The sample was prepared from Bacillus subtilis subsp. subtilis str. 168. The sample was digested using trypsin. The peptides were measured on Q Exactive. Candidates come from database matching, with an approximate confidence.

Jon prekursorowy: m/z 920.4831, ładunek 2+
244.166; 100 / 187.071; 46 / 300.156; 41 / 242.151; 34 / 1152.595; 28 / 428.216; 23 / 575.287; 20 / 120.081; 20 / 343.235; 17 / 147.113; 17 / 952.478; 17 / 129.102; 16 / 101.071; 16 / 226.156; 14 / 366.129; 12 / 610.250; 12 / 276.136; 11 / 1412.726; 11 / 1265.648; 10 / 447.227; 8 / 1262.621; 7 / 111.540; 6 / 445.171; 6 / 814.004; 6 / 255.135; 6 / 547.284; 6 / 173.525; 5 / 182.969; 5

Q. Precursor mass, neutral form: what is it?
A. Neutral mass = 2 × (m/z − 1.00728) = 1838.952 Da.

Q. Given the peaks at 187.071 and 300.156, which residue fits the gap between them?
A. Gap of 113.085 observed, consistent with residue mass 113.084 for leucine or isoleucine (L/I).

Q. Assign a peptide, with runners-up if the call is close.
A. DALQFISISYDMLVPK (prob. 0.99)

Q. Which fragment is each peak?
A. {"immonium Q": 101.071, "immonium F": 120.081, "y1-H2O": 129.102, "y1": 147.113, "b2": 187.071, "y2-H2O": 226.156, "int. LQ": 242.151, "y2": 244.166, "int. QF": 276.136, "b3": 300.156, "y3": 343.235, "int. SYD": 366.129, "b4": 428.216, "b5": 575.287, "y8": 952.478, "y10": 1152.595}